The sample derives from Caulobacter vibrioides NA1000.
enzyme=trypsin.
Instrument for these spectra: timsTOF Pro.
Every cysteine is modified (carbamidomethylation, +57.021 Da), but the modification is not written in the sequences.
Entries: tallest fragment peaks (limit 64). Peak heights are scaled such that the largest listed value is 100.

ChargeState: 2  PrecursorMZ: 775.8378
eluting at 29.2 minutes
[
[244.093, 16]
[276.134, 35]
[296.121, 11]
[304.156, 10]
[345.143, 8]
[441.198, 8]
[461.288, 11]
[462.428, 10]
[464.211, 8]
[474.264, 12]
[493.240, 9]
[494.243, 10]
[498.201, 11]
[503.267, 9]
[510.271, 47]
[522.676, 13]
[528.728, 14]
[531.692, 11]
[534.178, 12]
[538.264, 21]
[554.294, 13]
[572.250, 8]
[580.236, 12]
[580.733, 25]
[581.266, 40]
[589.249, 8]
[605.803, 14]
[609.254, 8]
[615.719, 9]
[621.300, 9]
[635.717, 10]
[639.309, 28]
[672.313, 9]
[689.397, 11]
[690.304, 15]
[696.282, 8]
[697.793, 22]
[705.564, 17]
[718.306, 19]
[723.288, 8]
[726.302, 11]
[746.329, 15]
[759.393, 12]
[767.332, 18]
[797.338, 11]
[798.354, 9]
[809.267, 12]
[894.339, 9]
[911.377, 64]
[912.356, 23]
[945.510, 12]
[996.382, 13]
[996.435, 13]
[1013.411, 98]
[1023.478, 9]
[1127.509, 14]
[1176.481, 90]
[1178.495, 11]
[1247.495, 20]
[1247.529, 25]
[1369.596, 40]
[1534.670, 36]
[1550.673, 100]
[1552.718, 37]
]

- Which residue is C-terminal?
  Tyrosine, Y.

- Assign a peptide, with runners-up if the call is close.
  VGFAYTDTDRENY
Confidence: 0.99

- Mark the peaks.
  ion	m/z
int. GFA	276.13
y2	296.12
y8-H2O(2+)	498.20
a5	510.27
b5	538.26
y4	581.27
b6-H2O	621.30
b6	639.31
y11(2+)	697.79
y12(2+)	726.30
p-NH3(2+)	767.33
y6	797.34
y7	912.36
y8-NH3	996.38
y8	1013.41
y9	1176.48
b12	1369.60
p	1550.67

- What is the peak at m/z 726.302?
  You are looking at y12(2+) at m/z 726.302, which corresponds to the last 12 residues (GFAYTDTDRENY), charge 2+.

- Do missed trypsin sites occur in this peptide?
  1 in total, after R10.

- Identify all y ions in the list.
  y2, y4, y6, y7, y8, y9, y11 and y12.